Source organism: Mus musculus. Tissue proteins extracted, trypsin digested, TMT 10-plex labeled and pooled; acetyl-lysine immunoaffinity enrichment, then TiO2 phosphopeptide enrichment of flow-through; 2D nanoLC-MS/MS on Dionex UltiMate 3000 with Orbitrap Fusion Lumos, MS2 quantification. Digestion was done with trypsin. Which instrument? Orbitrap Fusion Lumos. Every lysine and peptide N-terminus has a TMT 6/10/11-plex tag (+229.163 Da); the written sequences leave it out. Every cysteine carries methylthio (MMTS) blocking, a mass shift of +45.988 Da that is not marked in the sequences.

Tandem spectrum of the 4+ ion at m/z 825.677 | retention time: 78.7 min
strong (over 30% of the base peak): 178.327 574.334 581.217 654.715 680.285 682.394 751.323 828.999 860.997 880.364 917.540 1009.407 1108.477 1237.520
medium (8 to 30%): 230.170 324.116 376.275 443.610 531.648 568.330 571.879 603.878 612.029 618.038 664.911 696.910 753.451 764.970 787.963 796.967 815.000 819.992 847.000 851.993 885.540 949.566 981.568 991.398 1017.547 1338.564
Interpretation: KKM[+15.9949]DADLSQLQTEVEEAVQECR
ID confidence: 0.99
Chemical formula: C129[13C]12H238N33[15N]3O47S3 | Monoisotopic mass: 3298.6816 Da | Intensity explained: 69% | Backbone bonds with an ion: 15 of 21 | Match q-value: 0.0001 | Protein: Myosin-7 (Myh7, Q91Z83) | Protein positions: 1728-1749 | Precursor neutral mass: 3298.679 Da
Fragment assignments:
  230.170 whole tag
  324.116 y2
  531.648 b8+++
  574.334 b9+++
  581.217 y4
  603.878 b4++
  612.029 b10+++
  654.715 b11+++
  680.285 y5
  696.910 b6++
  751.323 y6
  753.451 b7++
  787.963 b8-H2O++
  796.967 b8++
  851.993 b9-H2O++
  860.997 b9++
  880.364 y7
  917.540 b10++
  981.568 b11++
  991.398 y8-H2O
  1009.407 y8
  1108.477 y9
  1237.520 y10
  1338.564 y11